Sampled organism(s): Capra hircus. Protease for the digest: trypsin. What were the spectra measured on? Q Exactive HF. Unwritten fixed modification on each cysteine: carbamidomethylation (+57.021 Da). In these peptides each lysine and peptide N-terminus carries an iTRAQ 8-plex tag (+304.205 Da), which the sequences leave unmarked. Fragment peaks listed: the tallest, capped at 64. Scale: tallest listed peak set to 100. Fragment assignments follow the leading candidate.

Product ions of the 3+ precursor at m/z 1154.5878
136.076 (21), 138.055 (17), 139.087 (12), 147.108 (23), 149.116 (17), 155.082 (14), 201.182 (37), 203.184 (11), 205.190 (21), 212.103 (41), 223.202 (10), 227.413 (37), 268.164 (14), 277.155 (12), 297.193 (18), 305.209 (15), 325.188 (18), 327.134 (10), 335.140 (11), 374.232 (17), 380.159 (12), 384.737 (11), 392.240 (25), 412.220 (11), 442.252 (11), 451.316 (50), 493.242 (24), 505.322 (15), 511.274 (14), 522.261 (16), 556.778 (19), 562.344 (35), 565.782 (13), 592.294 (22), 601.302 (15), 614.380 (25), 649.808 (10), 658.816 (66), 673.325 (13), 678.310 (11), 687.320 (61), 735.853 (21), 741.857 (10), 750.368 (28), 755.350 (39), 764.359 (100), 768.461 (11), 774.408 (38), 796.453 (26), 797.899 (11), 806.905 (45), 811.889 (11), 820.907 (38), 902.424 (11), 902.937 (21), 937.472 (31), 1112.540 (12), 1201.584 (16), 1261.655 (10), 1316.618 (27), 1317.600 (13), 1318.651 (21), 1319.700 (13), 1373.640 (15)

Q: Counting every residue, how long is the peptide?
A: Its length is 26 residues.

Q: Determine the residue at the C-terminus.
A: Lysine, written K.

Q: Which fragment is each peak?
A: 136.076 -> Imm-Y, 155.082 -> int(GP), 212.103 -> int(PN), 268.164 -> int(LGP), 277.155 -> int(LY), 305.209 -> intact tag, 325.188 -> int(PNL), 392.240 -> b1, 442.252 -> b6^2, 451.316 -> y1, 505.322 -> b2, 522.261 -> b7^2, 556.778 -> b8-H2O^2, 562.344 -> b3, 565.782 -> b8^2, 592.294 -> b9-H2O^2, 601.302 -> b9^2, 614.380 -> y2, 649.808 -> b10-H2O^2, 658.816 -> b10^2, 678.310 -> b11-H2O^2, 687.320 -> b11^2, 735.853 -> b12^2, 755.350 -> b13-H2O^2, 764.359 -> b13^2, 768.461 -> a5, 774.408 -> y3, 796.453 -> b5, 811.889 -> b14-H2O^2, 820.907 -> b14^2, 902.424 -> b15^2, 937.472 -> y4, 1112.540 -> b8-H2O, 1201.584 -> b9, 1261.655 -> y7, 1316.618 -> b10, 1318.651 -> y8, 1373.640 -> b11

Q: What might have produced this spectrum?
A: SLGPHSCSAN[Deamidated]GPGLYLVQGPNLYCYK
P(correct): 0.99